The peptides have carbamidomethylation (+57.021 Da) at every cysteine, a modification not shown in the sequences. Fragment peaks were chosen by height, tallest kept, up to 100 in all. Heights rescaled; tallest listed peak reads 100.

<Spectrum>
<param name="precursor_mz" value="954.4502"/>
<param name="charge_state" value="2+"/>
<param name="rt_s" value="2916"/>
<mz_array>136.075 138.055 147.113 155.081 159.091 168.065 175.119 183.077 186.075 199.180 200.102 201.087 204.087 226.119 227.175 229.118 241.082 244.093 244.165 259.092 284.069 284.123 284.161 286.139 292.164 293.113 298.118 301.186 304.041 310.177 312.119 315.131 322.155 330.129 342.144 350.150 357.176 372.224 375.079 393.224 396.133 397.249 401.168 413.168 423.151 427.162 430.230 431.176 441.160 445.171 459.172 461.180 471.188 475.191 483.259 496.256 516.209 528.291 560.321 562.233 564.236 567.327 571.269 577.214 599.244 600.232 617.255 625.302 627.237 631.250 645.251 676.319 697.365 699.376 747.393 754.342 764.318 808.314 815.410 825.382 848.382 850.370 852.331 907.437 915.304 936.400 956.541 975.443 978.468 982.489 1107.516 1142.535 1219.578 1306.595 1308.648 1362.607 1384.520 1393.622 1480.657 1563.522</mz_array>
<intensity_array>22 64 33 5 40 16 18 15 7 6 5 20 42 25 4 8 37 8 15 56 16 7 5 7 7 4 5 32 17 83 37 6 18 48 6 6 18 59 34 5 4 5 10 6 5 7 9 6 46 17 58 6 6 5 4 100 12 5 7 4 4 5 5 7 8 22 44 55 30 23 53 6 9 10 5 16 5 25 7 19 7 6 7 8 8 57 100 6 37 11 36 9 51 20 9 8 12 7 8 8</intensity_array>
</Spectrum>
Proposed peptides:
1) LDQASSSPFSCNLEPQK (90%)
Modified residues: only the fixed ones
Chemical formula: C80H126N22O30S
Monoisotopic mass: 1906.8731 Da
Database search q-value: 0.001
Neutral mass: 1906.886 Da
Order not fixed by the main ion series: L1-D2, P8-F9, S10-E14, P15-Q16
Peak labels: {"372.224": "y(3)", "1219.578": "y(10)", "147.113": "y(1)", "1306.595": "y(11)", "357.176": "b(3)", "229.118": "b(2)", "1480.657": "y(13)", "1393.622": "y(12)", "975.443": "y(8)", "483.259": "y(4)-H2O"}

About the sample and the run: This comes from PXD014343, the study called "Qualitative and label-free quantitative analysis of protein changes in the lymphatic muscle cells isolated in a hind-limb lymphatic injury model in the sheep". Sampled organism(s): Ovis aries. Recorded for this sample: material: primary lymphatic muscle cells (cultured); medium: DMEM high glucose with 10% fetal bovine serum; pooling: cells pooled from three sheep by leg of origin. The proteins underwent trypsin digestion. Instrument of acquisition: Q Exactive.